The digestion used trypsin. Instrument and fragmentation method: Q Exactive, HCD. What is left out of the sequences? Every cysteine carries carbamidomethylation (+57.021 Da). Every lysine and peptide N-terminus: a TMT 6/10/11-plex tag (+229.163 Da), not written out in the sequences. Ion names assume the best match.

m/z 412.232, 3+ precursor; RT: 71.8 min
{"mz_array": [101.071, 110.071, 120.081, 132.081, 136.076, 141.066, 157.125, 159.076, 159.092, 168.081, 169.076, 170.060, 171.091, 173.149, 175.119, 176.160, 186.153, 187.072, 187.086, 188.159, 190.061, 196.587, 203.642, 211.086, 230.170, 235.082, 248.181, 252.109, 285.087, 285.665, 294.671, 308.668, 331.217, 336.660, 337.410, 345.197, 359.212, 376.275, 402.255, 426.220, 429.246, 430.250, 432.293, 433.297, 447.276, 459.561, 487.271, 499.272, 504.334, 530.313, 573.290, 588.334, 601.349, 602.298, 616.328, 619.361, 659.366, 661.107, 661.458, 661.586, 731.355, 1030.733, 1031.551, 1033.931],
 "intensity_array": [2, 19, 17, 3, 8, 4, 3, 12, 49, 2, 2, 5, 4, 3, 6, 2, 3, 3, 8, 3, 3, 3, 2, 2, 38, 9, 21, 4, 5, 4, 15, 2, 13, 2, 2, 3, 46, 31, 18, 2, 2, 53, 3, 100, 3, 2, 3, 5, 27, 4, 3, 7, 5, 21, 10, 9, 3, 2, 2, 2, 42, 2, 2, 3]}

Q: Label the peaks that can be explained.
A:
mz,ion
376.275,y1
433.297,y2
504.334,y3
619.361,y4
359.212,b1
430.250,b2
616.328,b3
731.355,b4
601.349,y4-H2O
331.217,a1
402.255,a2
588.334,a3
159.076,internal DA-CO
187.072,internal DA
159.092,immonium W
230.170,whole tag

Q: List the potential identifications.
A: EAWDAGK - 99%

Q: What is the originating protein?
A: Acetyl-CoA acetyltransferase, mitochondrial (Acat1, Q8QZT1), residues 221 to 227.

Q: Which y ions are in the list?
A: y1, y2, y3 and y4.

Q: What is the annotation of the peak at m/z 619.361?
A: The peak at m/z 619.361 is the ion y4, which here means the last 4 residues (DAGK), charge 1+.